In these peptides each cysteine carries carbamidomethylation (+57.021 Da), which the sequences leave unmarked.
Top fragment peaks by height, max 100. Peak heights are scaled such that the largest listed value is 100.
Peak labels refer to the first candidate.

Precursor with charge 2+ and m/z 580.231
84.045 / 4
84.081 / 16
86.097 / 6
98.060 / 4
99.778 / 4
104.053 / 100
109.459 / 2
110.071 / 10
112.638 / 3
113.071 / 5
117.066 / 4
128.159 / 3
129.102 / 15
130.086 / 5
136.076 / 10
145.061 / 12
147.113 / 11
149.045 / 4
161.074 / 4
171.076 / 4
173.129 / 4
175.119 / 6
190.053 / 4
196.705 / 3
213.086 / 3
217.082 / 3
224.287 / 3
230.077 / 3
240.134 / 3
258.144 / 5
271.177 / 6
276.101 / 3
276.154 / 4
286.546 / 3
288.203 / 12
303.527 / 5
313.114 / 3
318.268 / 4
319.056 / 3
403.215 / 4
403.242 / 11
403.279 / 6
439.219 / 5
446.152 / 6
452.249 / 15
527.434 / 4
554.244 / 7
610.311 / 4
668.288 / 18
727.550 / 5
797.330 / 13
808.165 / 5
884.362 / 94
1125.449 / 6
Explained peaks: 84.045 (imm. E-H2O), 84.081 (imm. K-NH3), 104.053 (imm. M), 117.066 (a2), 129.102 (y1-H2O), 130.086 (y1-NH3), 136.076 (imm. Y), 145.061 (b2), 147.113 (y1), 217.082 (int SE), 230.077 (int ND), 258.144 (y2-H2O), 276.101 (b3), 276.154 (y2), 439.219 (y3), 446.152 (int SEND), 554.244 (y4), 668.288 (y5), 797.330 (y6), 884.362 (y7)
Possible identities:
#1 SGMSENDYEK	firm, 99%
Molecular formula: C46H70N12O21S
Theoretical neutral mass: 1158.4499 Da
Intensity explained: 67%

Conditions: This one is from Schistosoma mansoni. Sample details: material: esophageal fragment; time: adult, 45 days after mouse infection. enzyme=trypsin.